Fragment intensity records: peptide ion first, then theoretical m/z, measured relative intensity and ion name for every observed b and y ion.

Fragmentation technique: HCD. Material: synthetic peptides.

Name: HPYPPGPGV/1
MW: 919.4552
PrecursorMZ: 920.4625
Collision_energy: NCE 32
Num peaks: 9
235.119 4 b2
272.160 3 y3
329.182 3 y4
398.182 3 b3
426.235 12 y5
495.235 1 b4
523.287 100 y6
686.351 7 y7
783.404 2 y8

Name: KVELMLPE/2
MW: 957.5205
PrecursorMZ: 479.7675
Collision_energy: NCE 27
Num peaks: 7
148.060 3 y1
245.113 100 y2
357.213 2 b3
358.197 6 y3
470.297 3 b4
601.338 11 b5
714.422 45 b6

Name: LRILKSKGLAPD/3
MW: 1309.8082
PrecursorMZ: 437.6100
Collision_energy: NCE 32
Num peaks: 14
134.045 5 y1
231.098 84 y2
270.192 5 b2
302.135 4 y3
312.731 1 b5++
383.277 5 b3
420.295 6 b7++
448.806 3 b8++
496.361 12 b4
505.348 12 b9++
540.866 100 b10++
624.456 8 b5
711.488 2 b6
839.583 4 b7

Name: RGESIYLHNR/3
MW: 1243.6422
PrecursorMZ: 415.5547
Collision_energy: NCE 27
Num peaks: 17
175.119 9 y1
213.614 33 y3++
270.156 16 y4++
289.162 23 y2
343.172 7 b3
351.688 16 y5++
353.680 1 b6++
426.221 100 y3
430.204 54 b4
478.751 2 b8++
535.773 1 b9++
539.305 66 y4
543.289 86 b5
544.778 4 y9++
702.368 37 y5
706.352 52 b6
819.436 13 b7

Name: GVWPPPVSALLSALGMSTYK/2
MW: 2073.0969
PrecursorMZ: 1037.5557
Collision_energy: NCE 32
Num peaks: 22
147.113 6 y1
310.176 7 y2
343.176 9 b3
411.224 4 y3
440.229 13 b4
498.256 6 y4
629.296 3 y5
686.318 9 y6
769.418 6 y15++
799.402 6 y7
817.945 67 y16++
866.471 100 y17++
870.439 6 y8
957.471 16 y9
959.511 4 y18++
1070.555 10 y10
1183.639 6 y11
1254.676 6 y12
1341.708 9 y13
1537.829 10 y15
1634.882 10 y16
1731.935 4 y17

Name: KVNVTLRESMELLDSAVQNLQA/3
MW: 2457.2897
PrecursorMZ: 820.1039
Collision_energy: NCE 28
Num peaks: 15
218.114 57 y2
331.198 14 y3
445.241 5 y4
573.299 11 y5
644.340 11 b11++
672.367 3 y6
700.882 27 b12++
757.424 27 b13++
814.937 27 b14++
858.453 27 b15++
893.972 100 b16++
943.506 86 b17++
1007.536 51 b18++
1064.557 59 b19++
1121.099 43 b20++

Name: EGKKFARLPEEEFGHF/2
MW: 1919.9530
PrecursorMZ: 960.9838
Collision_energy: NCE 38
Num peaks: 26
303.145 100 y2
315.166 3 b3
360.167 38 y3
443.261 4 b4
507.235 15 y4
590.330 7 b5
636.278 4 y5
643.349 10 b11++
661.367 5 b6
707.870 12 b12++
765.320 4 y6
809.915 3 b14++
817.468 23 b7
878.444 9 b15++
930.552 10 b8
991.416 11 y8
1104.500 3 y9
1156.647 14 b10
1260.601 5 y10
1285.690 20 b11
1331.638 12 y11
1414.733 23 b12
1478.706 11 y12
1561.801 7 b13
1606.801 5 y13
1618.822 33 b14

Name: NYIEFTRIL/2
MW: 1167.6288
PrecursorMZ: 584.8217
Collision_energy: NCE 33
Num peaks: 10
132.102 3 y1
278.114 44 b2
391.198 31 b3
401.287 6 y3
502.335 11 y4
520.240 5 b4
649.403 43 y5
778.446 100 y6
891.530 99 y7
924.457 4 b7

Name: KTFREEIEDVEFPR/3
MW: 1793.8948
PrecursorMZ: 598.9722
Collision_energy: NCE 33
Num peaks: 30
136.589 1 y2++
175.119 25 y1
210.124 2 y3++
230.150 4 b2
272.172 38 y2
324.179 2 y5++
331.685 3 b5++
396.206 22 b6++
419.240 69 y3
452.748 13 b7++
517.269 12 b8++
533.319 1 b4
548.283 77 y4
567.277 3 y9++
574.783 34 b9++
624.317 5 b10++
647.351 51 y5
662.362 2 b5
688.838 3 b11++
709.849 3 y11++
762.378 44 y6
783.383 37 y12++
791.405 16 b6
833.907 100 y13++
891.421 22 y7
904.489 5 b7
1004.505 5 y8
1033.531 3 b8
1133.547 2 y9
1148.558 8 b9